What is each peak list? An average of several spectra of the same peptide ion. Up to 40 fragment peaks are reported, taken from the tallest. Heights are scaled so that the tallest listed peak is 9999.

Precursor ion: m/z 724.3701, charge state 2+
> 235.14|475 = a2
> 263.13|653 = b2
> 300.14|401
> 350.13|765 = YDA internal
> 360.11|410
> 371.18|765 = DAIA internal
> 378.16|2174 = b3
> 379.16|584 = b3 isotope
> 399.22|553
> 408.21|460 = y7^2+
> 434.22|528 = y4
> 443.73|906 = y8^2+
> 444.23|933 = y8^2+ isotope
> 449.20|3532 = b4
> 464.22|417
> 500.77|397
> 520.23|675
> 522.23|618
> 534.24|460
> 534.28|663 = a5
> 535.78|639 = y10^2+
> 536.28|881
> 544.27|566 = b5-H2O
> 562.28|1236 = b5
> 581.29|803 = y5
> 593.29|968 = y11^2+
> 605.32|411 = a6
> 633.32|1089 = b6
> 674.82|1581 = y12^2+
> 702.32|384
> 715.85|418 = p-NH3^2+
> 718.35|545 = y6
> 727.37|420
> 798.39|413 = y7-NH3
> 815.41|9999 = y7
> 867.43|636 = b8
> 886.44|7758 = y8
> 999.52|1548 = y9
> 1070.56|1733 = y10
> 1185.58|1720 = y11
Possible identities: {"VYDAIAPHFSATR": "99%"}
Theoretical neutral mass: 1446.7256 Da
Matched intensity: 89%

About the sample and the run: The specimen is from Zea mays. Note that fragmentation was by CID.